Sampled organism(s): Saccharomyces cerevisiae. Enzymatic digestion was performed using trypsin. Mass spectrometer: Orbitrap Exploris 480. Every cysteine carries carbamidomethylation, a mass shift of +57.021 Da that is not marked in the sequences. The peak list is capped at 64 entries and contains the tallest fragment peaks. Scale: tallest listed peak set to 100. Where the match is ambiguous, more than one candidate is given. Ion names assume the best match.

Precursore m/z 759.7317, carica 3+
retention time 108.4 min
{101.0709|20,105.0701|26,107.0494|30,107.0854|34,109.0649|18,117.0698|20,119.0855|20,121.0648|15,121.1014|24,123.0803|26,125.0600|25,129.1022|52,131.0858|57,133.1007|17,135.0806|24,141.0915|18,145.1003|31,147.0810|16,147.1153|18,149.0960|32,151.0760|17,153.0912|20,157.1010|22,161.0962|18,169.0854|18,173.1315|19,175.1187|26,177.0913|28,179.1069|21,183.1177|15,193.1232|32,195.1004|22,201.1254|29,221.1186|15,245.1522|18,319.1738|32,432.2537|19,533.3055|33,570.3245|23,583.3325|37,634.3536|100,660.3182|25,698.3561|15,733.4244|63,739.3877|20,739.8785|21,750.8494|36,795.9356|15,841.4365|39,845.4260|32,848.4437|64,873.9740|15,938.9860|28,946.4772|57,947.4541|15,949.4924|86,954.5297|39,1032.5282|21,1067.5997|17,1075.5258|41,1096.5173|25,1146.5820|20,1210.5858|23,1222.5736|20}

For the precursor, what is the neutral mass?
First m/z − 1.00728, then × 3: 2276.173 Da.

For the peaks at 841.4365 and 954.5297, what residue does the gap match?
That is a gap of 113.0932, so it matches leucine or isoleucine (L/I) (residue mass 113.0841).

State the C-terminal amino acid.
R (arginine).

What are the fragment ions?
175.1187: y1 +R, 319.1738: y3 +GS, 432.2537: y4 +L, 533.3055: y5 +T, 634.3536: y6 +T, 733.4244: y7 +V, 848.4437: y8 +D, 949.4924: y9 +T, 1096.5173: y10 +M[Oxidation], 1210.5858: y11 +N, 570.3245: b5, 841.4365: b8 +VGD, 954.5297: b9 +I, 1067.5997: b10 +L, 1032.5282: y10-CH4SO, 845.4260: y16-H2O++, 101.0709: imm. Q

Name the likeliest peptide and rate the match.
LKQAEVGDILNM[Oxidation]TDVTTLGSR
ID confidence: 99%
Next best: none